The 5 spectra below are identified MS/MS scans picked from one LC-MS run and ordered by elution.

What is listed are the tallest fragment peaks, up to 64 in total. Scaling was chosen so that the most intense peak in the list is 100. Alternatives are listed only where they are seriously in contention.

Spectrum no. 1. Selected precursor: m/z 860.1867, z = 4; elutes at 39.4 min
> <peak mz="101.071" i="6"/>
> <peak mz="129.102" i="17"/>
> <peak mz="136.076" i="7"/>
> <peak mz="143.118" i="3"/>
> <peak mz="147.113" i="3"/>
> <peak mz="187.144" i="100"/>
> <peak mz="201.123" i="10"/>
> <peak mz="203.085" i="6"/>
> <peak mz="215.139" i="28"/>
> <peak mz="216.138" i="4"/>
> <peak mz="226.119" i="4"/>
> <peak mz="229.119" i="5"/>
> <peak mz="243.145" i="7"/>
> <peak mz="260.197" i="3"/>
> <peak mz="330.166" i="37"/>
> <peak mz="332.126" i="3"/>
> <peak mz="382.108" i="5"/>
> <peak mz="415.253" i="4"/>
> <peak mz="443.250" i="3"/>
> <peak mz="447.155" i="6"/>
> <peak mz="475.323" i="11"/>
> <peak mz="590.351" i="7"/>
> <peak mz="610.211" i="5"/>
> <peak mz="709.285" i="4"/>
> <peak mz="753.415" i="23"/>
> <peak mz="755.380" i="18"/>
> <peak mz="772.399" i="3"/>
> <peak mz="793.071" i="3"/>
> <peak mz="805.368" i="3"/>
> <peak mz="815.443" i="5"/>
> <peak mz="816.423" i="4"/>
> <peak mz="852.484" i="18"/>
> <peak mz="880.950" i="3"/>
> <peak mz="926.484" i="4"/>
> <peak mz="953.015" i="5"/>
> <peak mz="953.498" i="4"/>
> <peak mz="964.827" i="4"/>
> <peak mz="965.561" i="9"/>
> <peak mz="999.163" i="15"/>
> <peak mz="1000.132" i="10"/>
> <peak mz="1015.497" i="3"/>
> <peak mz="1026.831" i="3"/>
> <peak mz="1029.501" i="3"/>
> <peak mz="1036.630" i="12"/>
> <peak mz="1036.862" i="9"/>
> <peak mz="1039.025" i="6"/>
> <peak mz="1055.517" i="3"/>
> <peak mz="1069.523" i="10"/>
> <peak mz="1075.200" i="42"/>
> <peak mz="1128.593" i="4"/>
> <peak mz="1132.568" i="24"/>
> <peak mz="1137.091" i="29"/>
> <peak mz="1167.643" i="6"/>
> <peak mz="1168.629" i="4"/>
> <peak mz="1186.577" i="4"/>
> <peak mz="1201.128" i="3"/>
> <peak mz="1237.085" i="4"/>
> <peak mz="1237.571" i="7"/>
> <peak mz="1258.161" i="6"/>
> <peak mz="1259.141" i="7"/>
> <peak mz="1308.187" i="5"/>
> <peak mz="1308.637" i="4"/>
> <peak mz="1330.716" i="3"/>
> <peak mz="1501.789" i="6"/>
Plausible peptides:
#1 TLDICDYVNKPVGDFQKGNYMAIVYDSKLK | fairly confident
Source protein: Chromosome partitioning protein ParA (Celly_2706, F0RAG0); Protein's organism: Cellulophaga lytica; Neutral mass: 3436.718 Da
Ion assignments:
> <peak mz="101.071" i="6"/> <immonium Q>
> <peak mz="129.102" i="17"/> <y1-H2O>
> <peak mz="136.076" i="7"/> <immonium Y>
> <peak mz="143.118" i="3"/> <?>
> <peak mz="147.113" i="3"/> <y1>
> <peak mz="187.144" i="100"/> <a2>
> <peak mz="201.123" i="10"/> <int(LD-CO)>
> <peak mz="203.085" i="6"/> <int(MA)>
> <peak mz="215.139" i="28"/> <b2>
> <peak mz="216.138" i="4"/> <?>
> <peak mz="226.119" i="4"/> <?>
> <peak mz="229.119" i="5"/> <int(LD)>
> <peak mz="243.145" i="7"/> <int(NK)>
> <peak mz="260.197" i="3"/> <y2>
> <peak mz="330.166" i="37"/> <b3>
> <peak mz="332.126" i="3"/> <int(DIC)>
> <peak mz="382.108" i="5"/> <int(CDY)>
> <peak mz="415.253" i="4"/> <a4>
> <peak mz="443.250" i="3"/> <b4>
> <peak mz="447.155" i="6"/> <int(DICD)>
> <peak mz="475.323" i="11"/> <y4>
> <peak mz="590.351" i="7"/> <y5>
> <peak mz="610.211" i="5"/> <?>
> <peak mz="709.285" i="4"/> <?>
> <peak mz="753.415" i="23"/> <y6>
> <peak mz="755.380" i="18"/> <?>
> <peak mz="772.399" i="3"/> <?>
> <peak mz="793.071" i="3"/> <?>
> <peak mz="805.368" i="3"/> <?>
> <peak mz="815.443" i="5"/> <y14 2+>
> <peak mz="816.423" i="4"/> <?>
> <peak mz="852.484" i="18"/> <y7>
> <peak mz="880.950" i="3"/> <?>
> <peak mz="926.484" i="4"/> <y24 3+>
> <peak mz="953.015" i="5"/> <?>
> <peak mz="953.498" i="4"/> <?>
> <peak mz="964.827" i="4"/> <y25 3+>
> <peak mz="965.561" i="9"/> <y8>
> <peak mz="999.163" i="15"/> <y26 3+>
> <peak mz="1000.132" i="10"/> <?>
> <peak mz="1015.497" i="3"/> <?>
> <peak mz="1026.831" i="3"/> <?>
> <peak mz="1029.501" i="3"/> <?>
> <peak mz="1036.630" i="12"/> <?>
> <peak mz="1036.862" i="9"/> <y27 3+>
> <peak mz="1039.025" i="6"/> <y18 2+>
> <peak mz="1055.517" i="3"/> <?>
> <peak mz="1069.523" i="10"/> <?>
> <peak mz="1075.200" i="42"/> <y28 3+>
> <peak mz="1128.593" i="4"/> <?>
> <peak mz="1132.568" i="24"/> <?>
> <peak mz="1137.091" i="29"/> <y20 2+>
> <peak mz="1167.643" i="6"/> <y10>
> <peak mz="1168.629" i="4"/> <?>
> <peak mz="1186.577" i="4"/> <?>
> <peak mz="1201.128" i="3"/> <y21 2+>
> <peak mz="1237.085" i="4"/> <b22 2+>
> <peak mz="1237.571" i="7"/> <?>
> <peak mz="1258.161" i="6"/> <y22 2+>
> <peak mz="1259.141" i="7"/> <?>
> <peak mz="1308.187" i="5"/> <?>
> <peak mz="1308.637" i="4"/> <?>
> <peak mz="1330.716" i="3"/> <y11>
> <peak mz="1501.789" i="6"/> <y13>

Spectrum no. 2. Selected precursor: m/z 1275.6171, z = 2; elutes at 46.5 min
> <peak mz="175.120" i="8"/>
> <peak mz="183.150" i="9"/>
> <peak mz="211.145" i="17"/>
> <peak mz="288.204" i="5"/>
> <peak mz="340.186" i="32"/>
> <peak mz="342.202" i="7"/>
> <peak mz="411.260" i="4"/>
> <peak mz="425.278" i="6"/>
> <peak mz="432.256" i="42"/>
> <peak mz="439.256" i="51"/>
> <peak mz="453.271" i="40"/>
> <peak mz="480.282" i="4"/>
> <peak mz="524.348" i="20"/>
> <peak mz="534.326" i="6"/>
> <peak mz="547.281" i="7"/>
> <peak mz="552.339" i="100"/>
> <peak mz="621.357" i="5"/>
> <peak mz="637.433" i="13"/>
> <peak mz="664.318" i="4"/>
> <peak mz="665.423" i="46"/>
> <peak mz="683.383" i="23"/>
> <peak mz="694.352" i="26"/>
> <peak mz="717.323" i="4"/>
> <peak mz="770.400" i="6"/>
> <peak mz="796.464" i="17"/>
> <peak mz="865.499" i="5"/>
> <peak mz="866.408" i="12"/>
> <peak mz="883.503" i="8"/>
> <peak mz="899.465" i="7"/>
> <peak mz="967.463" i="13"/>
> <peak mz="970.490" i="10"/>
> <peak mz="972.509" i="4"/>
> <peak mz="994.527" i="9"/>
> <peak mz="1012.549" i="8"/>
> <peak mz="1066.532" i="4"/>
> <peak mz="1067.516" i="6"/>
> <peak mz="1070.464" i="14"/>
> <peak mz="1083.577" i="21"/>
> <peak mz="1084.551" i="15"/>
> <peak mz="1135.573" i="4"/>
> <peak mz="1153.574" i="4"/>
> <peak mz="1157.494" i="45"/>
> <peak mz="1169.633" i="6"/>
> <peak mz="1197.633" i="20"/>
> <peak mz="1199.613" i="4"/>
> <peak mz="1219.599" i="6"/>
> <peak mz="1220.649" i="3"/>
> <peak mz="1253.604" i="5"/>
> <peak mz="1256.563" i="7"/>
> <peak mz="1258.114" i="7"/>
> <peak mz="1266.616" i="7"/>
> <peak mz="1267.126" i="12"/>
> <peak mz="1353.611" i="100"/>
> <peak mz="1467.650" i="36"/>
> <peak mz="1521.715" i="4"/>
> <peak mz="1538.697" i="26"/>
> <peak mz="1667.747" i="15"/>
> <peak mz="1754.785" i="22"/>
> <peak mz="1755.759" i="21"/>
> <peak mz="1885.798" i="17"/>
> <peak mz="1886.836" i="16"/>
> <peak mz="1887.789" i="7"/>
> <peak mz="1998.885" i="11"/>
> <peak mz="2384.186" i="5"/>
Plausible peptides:
#1 IPLEVIMSEANPVSCTGDFDGSIR | fairly confident
Source protein: Two component regulator three Y domain-containing protein (Celly_0238, F0RH35); Protein's organism: Cellulophaga lytica; Neutral mass: 2549.220 Da
Ion assignments:
> <peak mz="175.120" i="8"/> <y1>
> <peak mz="183.150" i="9"/> <a2>
> <peak mz="211.145" i="17"/> <b2>
> <peak mz="288.204" i="5"/> <y2>
> <peak mz="340.186" i="32"/> <int(PLE)>
> <peak mz="342.202" i="7"/> <int(LEV)>
> <peak mz="411.260" i="4"/> <?>
> <peak mz="425.278" i="6"/> <a4>
> <peak mz="432.256" i="42"/> <y4>
> <peak mz="439.256" i="51"/> <int(PLEV)>
> <peak mz="453.271" i="40"/> <b4>
> <peak mz="480.282" i="4"/> <?>
> <peak mz="524.348" i="20"/> <a5>
> <peak mz="534.326" i="6"/> <b5-H2O>
> <peak mz="547.281" i="7"/> <y5>
> <peak mz="552.339" i="100"/> <b5>
> <peak mz="621.357" i="5"/> <?>
> <peak mz="637.433" i="13"/> <a6>
> <peak mz="664.318" i="4"/> <?>
> <peak mz="665.423" i="46"/> <b6>
> <peak mz="683.383" i="23"/> <int(PLEVIM)>
> <peak mz="694.352" i="26"/> <y6>
> <peak mz="717.323" i="4"/> <?>
> <peak mz="770.400" i="6"/> <?>
> <peak mz="796.464" i="17"/> <b7>
> <peak mz="865.499" i="5"/> <b8-H2O>
> <peak mz="866.408" i="12"/> <y8>
> <peak mz="883.503" i="8"/> <b8>
> <peak mz="899.465" i="7"/> <?>
> <peak mz="967.463" i="13"/> <y9>
> <peak mz="970.490" i="10"/> <?>
> <peak mz="972.509" i="4"/> <?>
> <peak mz="994.527" i="9"/> <b9-H2O>
> <peak mz="1012.549" i="8"/> <b9>
> <peak mz="1066.532" i="4"/> <?>
> <peak mz="1067.516" i="6"/> <?>
> <peak mz="1070.464" i="14"/> <y10>
> <peak mz="1083.577" i="21"/> <b10>
> <peak mz="1084.551" i="15"/> <?>
> <peak mz="1135.573" i="4"/> <?>
> <peak mz="1153.574" i="4"/> <?>
> <peak mz="1157.494" i="45"/> <y11>
> <peak mz="1169.633" i="6"/> <a11>
> <peak mz="1197.633" i="20"/> <b11>
> <peak mz="1199.613" i="4"/> <?>
> <peak mz="1219.599" i="6"/> <?>
> <peak mz="1220.649" i="3"/> <?>
> <peak mz="1253.604" i="5"/> <?>
> <peak mz="1256.563" i="7"/> <y12>
> <peak mz="1258.114" i="7"/> <?>
> <peak mz="1266.616" i="7"/> <precursor-H2O 2+>
> <peak mz="1267.126" i="12"/> <precursor-NH3 2+>
> <peak mz="1353.611" i="100"/> <y13>
> <peak mz="1467.650" i="36"/> <y14>
> <peak mz="1521.715" i="4"/> <?>
> <peak mz="1538.697" i="26"/> <y15>
> <peak mz="1667.747" i="15"/> <y16>
> <peak mz="1754.785" i="22"/> <y17>
> <peak mz="1755.759" i="21"/> <?>
> <peak mz="1885.798" i="17"/> <y18>
> <peak mz="1886.836" i="16"/> <?>
> <peak mz="1887.789" i="7"/> <?>
> <peak mz="1998.885" i="11"/> <y19>
> <peak mz="2384.186" i="5"/> <?>

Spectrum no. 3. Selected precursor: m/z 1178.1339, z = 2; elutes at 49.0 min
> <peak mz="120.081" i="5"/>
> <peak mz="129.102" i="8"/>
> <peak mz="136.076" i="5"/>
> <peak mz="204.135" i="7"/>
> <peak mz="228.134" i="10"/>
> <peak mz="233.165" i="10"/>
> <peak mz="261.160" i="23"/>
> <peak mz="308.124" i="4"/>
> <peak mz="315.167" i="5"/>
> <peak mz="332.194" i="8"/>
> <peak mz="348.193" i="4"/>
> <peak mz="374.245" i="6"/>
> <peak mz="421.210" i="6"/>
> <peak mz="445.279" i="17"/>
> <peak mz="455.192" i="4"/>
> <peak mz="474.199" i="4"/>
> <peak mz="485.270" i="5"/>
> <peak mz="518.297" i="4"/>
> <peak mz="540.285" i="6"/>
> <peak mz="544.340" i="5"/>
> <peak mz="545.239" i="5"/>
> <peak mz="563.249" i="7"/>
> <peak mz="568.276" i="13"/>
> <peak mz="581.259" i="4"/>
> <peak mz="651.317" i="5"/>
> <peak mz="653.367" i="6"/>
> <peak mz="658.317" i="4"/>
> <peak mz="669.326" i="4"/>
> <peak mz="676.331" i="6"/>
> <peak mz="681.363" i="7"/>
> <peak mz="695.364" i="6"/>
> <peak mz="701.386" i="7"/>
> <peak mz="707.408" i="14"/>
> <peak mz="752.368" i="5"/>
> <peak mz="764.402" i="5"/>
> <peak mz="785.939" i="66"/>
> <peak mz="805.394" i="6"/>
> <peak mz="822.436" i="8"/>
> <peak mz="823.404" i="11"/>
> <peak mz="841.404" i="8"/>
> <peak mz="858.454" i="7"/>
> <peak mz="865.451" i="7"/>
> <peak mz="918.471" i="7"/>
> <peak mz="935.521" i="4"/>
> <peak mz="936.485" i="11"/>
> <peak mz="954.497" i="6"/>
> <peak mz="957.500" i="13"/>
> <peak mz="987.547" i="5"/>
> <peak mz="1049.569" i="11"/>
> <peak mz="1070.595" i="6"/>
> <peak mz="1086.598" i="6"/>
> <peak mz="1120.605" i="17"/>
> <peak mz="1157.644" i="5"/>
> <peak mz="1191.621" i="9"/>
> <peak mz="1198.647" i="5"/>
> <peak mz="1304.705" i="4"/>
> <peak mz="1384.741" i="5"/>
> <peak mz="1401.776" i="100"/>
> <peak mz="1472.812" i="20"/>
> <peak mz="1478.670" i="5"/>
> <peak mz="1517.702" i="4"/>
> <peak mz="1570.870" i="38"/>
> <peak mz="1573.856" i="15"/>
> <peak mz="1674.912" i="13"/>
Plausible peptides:
#1 IFISGYTTAPLAANLDYVLQGK | confident
Modifications: none; Source protein: Na(+)-translocating NADH-quinone reductase subunit A (nqrA, F0RB65); Protein's organism: Cellulophaga lytica; Neutral mass: 2354.253 Da
Ion assignments:
> <peak mz="120.081" i="5"/> <immonium F>
> <peak mz="129.102" i="8"/> <y1-H2O>
> <peak mz="136.076" i="5"/> <immonium Y>
> <peak mz="204.135" i="7"/> <y2>
> <peak mz="228.134" i="10"/> <int(NL)>
> <peak mz="233.165" i="10"/> <a2>
> <peak mz="261.160" i="23"/> <b2>
> <peak mz="308.124" i="4"/> <int(SGY)>
> <peak mz="315.167" i="5"/> <y3-NH3>
> <peak mz="332.194" i="8"/> <y3>
> <peak mz="348.193" i="4"/> <int(FIS)>
> <peak mz="374.245" i="6"/> <b3>
> <peak mz="421.210" i="6"/> <int(ISGY)>
> <peak mz="445.279" i="17"/> <y4>
> <peak mz="455.192" i="4"/> <?>
> <peak mz="474.199" i="4"/> <?>
> <peak mz="485.270" i="5"/> <?>
> <peak mz="518.297" i="4"/> <b5>
> <peak mz="540.285" i="6"/> <?>
> <peak mz="544.340" i="5"/> <y5>
> <peak mz="545.239" i="5"/> <?>
> <peak mz="563.249" i="7"/> <?>
> <peak mz="568.276" i="13"/> <?>
> <peak mz="581.259" i="4"/> <?>
> <peak mz="651.317" i="5"/> <?>
> <peak mz="653.367" i="6"/> <a6>
> <peak mz="658.317" i="4"/> <?>
> <peak mz="669.326" i="4"/> <?>
> <peak mz="676.331" i="6"/> <?>
> <peak mz="681.363" i="7"/> <b6>
> <peak mz="695.364" i="6"/> <?>
> <peak mz="701.386" i="7"/> <y13 2+>
> <peak mz="707.408" i="14"/> <y6>
> <peak mz="752.368" i="5"/> <?>
> <peak mz="764.402" i="5"/> <b7-H2O>
> <peak mz="785.939" i="66"/> <?>
> <peak mz="805.394" i="6"/> <?>
> <peak mz="822.436" i="8"/> <y7>
> <peak mz="823.404" i="11"/> <?>
> <peak mz="841.404" i="8"/> <?>
> <peak mz="858.454" i="7"/> <?>
> <peak mz="865.451" i="7"/> <b8-H2O>
> <peak mz="918.471" i="7"/> <?>
> <peak mz="935.521" i="4"/> <y8>
> <peak mz="936.485" i="11"/> <b9-H2O>
> <peak mz="954.497" i="6"/> <b9>
> <peak mz="957.500" i="13"/> <?>
> <peak mz="987.547" i="5"/> <?>
> <peak mz="1049.569" i="11"/> <y9>
> <peak mz="1070.595" i="6"/> <?>
> <peak mz="1086.598" i="6"/> <?>
> <peak mz="1120.605" i="17"/> <y10>
> <peak mz="1157.644" i="5"/> <?>
> <peak mz="1191.621" i="9"/> <?>
> <peak mz="1198.647" i="5"/> <?>
> <peak mz="1304.705" i="4"/> <y12>
> <peak mz="1384.741" i="5"/> <y13-NH3>
> <peak mz="1401.776" i="100"/> <y13>
> <peak mz="1472.812" i="20"/> <y14>
> <peak mz="1478.670" i="5"/> <?>
> <peak mz="1517.702" i="4"/> <?>
> <peak mz="1570.870" i="38"/> <?>
> <peak mz="1573.856" i="15"/> <y15>
> <peak mz="1674.912" i="13"/> <y16>

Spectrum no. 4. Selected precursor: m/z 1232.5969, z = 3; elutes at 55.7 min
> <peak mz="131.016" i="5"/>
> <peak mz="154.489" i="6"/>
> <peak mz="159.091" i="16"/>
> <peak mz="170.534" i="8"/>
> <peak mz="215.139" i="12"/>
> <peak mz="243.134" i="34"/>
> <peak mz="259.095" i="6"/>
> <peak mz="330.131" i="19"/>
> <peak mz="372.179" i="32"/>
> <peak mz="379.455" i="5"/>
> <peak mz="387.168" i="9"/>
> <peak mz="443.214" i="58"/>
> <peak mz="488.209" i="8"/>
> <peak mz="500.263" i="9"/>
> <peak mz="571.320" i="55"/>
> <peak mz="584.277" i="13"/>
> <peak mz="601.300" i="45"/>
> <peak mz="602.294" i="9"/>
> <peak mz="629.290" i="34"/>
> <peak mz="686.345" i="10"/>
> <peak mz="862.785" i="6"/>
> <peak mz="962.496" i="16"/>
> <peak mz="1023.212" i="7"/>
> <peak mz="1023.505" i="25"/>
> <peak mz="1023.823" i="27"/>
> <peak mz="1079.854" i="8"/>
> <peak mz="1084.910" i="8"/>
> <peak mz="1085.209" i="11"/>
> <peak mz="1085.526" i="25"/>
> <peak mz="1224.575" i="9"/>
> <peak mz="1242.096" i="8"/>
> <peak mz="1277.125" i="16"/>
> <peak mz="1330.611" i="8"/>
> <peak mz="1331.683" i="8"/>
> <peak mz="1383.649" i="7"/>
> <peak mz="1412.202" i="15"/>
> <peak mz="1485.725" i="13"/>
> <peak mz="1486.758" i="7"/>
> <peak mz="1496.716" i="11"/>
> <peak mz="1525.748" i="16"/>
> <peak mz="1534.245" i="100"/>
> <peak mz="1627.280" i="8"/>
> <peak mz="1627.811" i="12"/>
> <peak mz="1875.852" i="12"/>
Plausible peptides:
#1 LEEAWPFGNVATEITYHIQSNAFDYLDAPVER | fairly confident
Modifications: none; Source protein: Pyruvate dehydrogenase (Acetyl-transferring) (Celly_1956, F0RD77); Protein's organism: Cellulophaga lytica; Neutral mass: 3694.769 Da
Ion assignments:
> <peak mz="131.016" i="5"/> <?>
> <peak mz="154.489" i="6"/> <?>
> <peak mz="159.091" i="16"/> <immonium W>
> <peak mz="170.534" i="8"/> <?>
> <peak mz="215.139" i="12"/> <a2>
> <peak mz="243.134" i="34"/> <b2>
> <peak mz="259.095" i="6"/> <int(EE)>
> <peak mz="330.131" i="19"/> <int(EEA)>
> <peak mz="372.179" i="32"/> <b3>
> <peak mz="379.455" i="5"/> <?>
> <peak mz="387.168" i="9"/> <int(EAW)>
> <peak mz="443.214" i="58"/> <b4>
> <peak mz="488.209" i="8"/> <?>
> <peak mz="500.263" i="9"/> <?>
> <peak mz="571.320" i="55"/> <y5>
> <peak mz="584.277" i="13"/> <?>
> <peak mz="601.300" i="45"/> <a5>
> <peak mz="602.294" i="9"/> <?>
> <peak mz="629.290" i="34"/> <b5>
> <peak mz="686.345" i="10"/> <y6>
> <peak mz="862.785" i="6"/> <?>
> <peak mz="962.496" i="16"/> <y8>
> <peak mz="1023.212" i="7"/> <?>
> <peak mz="1023.505" i="25"/> <?>
> <peak mz="1023.823" i="27"/> <?>
> <peak mz="1079.854" i="8"/> <?>
> <peak mz="1084.910" i="8"/> <?>
> <peak mz="1085.209" i="11"/> <?>
> <peak mz="1085.526" i="25"/> <?>
> <peak mz="1224.575" i="9"/> <y10>
> <peak mz="1242.096" i="8"/> <?>
> <peak mz="1277.125" i="16"/> <y22 2+>
> <peak mz="1330.611" i="8"/> <?>
> <peak mz="1331.683" i="8"/> <?>
> <peak mz="1383.649" i="7"/> <y24 2+>
> <peak mz="1412.202" i="15"/> <y25 2+>
> <peak mz="1485.725" i="13"/> <y26 2+>
> <peak mz="1486.758" i="7"/> <?>
> <peak mz="1496.716" i="11"/> <y13>
> <peak mz="1525.748" i="16"/> <y27-NH3 2+>
> <peak mz="1534.245" i="100"/> <y27 2+>
> <peak mz="1627.280" i="8"/> <y28 2+>
> <peak mz="1627.811" i="12"/> <?>
> <peak mz="1875.852" i="12"/> <?>

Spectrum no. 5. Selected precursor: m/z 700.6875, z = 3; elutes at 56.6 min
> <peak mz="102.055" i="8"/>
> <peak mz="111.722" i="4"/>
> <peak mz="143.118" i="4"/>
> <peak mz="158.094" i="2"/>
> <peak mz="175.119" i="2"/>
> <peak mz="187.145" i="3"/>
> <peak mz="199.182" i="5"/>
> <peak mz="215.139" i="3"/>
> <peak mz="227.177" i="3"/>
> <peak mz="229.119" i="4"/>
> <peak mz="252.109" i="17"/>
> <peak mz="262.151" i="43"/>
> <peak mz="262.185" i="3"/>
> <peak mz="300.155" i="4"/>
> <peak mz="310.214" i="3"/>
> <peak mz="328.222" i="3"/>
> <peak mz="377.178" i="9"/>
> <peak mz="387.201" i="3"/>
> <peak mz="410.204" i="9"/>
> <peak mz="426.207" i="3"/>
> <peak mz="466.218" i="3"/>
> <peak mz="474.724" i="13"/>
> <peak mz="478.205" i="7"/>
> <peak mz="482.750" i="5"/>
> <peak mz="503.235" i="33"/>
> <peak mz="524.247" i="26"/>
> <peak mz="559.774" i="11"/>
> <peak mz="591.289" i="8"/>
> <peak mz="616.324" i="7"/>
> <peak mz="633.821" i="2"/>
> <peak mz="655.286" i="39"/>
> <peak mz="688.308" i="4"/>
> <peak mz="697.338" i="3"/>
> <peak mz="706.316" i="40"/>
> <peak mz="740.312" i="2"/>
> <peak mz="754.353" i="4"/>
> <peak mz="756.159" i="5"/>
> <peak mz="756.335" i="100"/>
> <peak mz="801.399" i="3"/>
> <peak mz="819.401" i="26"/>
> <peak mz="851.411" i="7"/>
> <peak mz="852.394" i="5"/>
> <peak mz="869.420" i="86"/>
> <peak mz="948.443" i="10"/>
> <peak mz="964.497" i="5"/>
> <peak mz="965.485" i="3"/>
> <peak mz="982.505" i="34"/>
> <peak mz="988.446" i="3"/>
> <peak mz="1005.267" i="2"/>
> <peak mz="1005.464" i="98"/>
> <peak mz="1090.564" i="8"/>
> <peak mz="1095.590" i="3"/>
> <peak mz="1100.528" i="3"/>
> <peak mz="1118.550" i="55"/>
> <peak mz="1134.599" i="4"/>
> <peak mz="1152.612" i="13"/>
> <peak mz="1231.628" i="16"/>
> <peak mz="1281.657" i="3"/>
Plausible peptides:
#1 HNPELDIEGLLLTMFDSR | confident
Modifications: none; Source protein: Cobyrinic acid ac-diamide synthase (Celly_0247, F0RH44); Protein's organism: Cellulophaga lytica; Neutral mass: 2099.041 Da
Ion assignments:
> <peak mz="102.055" i="8"/> <immonium E>
> <peak mz="111.722" i="4"/> <?>
> <peak mz="143.118" i="4"/> <?>
> <peak mz="158.094" i="2"/> <y1-NH3>
> <peak mz="175.119" i="2"/> <y1>
> <peak mz="187.145" i="3"/> <int(LT-CO)>
> <peak mz="199.182" i="5"/> <int(LL-CO)>
> <peak mz="215.139" i="3"/> <int(LT)>
> <peak mz="227.177" i="3"/> <int(LL)>
> <peak mz="229.119" i="4"/> <int(LD)>
> <peak mz="252.109" i="17"/> <b2>
> <peak mz="262.151" i="43"/> <y2>
> <peak mz="262.185" i="3"/> <?>
> <peak mz="300.155" i="4"/> <int(IEG)>
> <peak mz="310.214" i="3"/> <int(LLT-H2O)>
> <peak mz="328.222" i="3"/> <int(LLT)>
> <peak mz="377.178" i="9"/> <y3>
> <peak mz="387.201" i="3"/> <?>
> <peak mz="410.204" i="9"/> <b7 2+>
> <peak mz="426.207" i="3"/> <y7-H2O 2+>
> <peak mz="466.218" i="3"/> <?>
> <peak mz="474.724" i="13"/> <b8 2+>
> <peak mz="478.205" i="7"/> <b4>
> <peak mz="482.750" i="5"/> <y8-H2O 2+>
> <peak mz="503.235" i="33"/> <b9 2+>
> <peak mz="524.247" i="26"/> <y4>
> <peak mz="559.774" i="11"/> <b10 2+>
> <peak mz="591.289" i="8"/> <b5>
> <peak mz="616.324" i="7"/> <b11 2+>
> <peak mz="633.821" i="2"/> <?>
> <peak mz="655.286" i="39"/> <y5>
> <peak mz="688.308" i="4"/> <b6-H2O>
> <peak mz="697.338" i="3"/> <int(PELDIE)>
> <peak mz="706.316" i="40"/> <b6>
> <peak mz="740.312" i="2"/> <?>
> <peak mz="754.353" i="4"/> <?>
> <peak mz="756.159" i="5"/> <?>
> <peak mz="756.335" i="100"/> <y6>
> <peak mz="801.399" i="3"/> <?>
> <peak mz="819.401" i="26"/> <b7>
> <peak mz="851.411" i="7"/> <y7-H2O>
> <peak mz="852.394" i="5"/> <y7-NH3>
> <peak mz="869.420" i="86"/> <y7>
> <peak mz="948.443" i="10"/> <b8>
> <peak mz="964.497" i="5"/> <y8-H2O>
> <peak mz="965.485" i="3"/> <y8-NH3>
> <peak mz="982.505" i="34"/> <y8>
> <peak mz="988.446" i="3"/> <b9-NH3>
> <peak mz="1005.267" i="2"/> <?>
> <peak mz="1005.464" i="98"/> <b9>
> <peak mz="1090.564" i="8"/> <?>
> <peak mz="1095.590" i="3"/> <y9>
> <peak mz="1100.528" i="3"/> <?>
> <peak mz="1118.550" i="55"/> <b10>
> <peak mz="1134.599" i="4"/> <y10-H2O>
> <peak mz="1152.612" i="13"/> <y10>
> <peak mz="1231.628" i="16"/> <b11>
> <peak mz="1281.657" i="3"/> <y11>

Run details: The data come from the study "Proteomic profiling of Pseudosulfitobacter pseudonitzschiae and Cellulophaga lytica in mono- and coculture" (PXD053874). The study covers Cellulophaga lytica and Pseudosulfitobacter pseudonitzschiae. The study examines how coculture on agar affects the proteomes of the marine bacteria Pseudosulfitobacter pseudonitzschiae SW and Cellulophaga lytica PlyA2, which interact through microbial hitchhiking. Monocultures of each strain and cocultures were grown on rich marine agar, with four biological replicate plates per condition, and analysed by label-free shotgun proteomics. Recorded for this sample: material: cells from agar colonies; medium: RMAR agar (1.2% agar). Proteins were proteolysed with trypsin. Spectra were recorded on Orbitrap Exploris 480 using HCD fragmentation.